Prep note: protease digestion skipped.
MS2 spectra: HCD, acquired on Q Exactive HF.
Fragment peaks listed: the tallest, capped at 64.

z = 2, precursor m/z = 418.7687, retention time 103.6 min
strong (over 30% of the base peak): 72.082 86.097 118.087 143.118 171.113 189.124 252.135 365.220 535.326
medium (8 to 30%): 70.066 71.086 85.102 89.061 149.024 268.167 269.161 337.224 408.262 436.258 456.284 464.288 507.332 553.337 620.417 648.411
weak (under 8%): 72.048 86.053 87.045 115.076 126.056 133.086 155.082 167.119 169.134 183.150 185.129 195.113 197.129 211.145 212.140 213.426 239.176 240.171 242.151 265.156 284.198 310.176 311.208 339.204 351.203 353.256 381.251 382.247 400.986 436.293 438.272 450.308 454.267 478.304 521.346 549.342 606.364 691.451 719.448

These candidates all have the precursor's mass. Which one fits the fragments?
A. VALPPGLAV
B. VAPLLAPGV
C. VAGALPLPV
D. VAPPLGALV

Which one? A, VALPPGLAV. Matched b and y ions per candidate: 11 for A, 6 for B, 3 for C and 8 for D.

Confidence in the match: 0.99
Annotation: imm P = 70.07; imm V = 72.08; imm L/I = 86.10; y1 = 118.09; a2 = 143.12; internal PG = 155.08; internal PP-28 = 167.12; b2 = 171.11; internal LP-28 = 183.15; internal AL = 185.13; y2 = 189.12; internal PP = 195.11; internal LP = 211.15; internal GLA = 242.15; internal PPG = 252.14; internal PGL = 268.17; b3 = 284.20; internal PGLA = 339.20; a4 = 353.26; internal LPPG = 365.22; b4 = 381.25; internal PPGLA = 436.26; a5 = 450.31; y5 = 456.28; b5 = 478.30; a6 = 507.33; b6 = 535.33; y6 = 553.34; a7 = 620.42; b7 = 648.41; a8 = 691.45; b8 = 719.45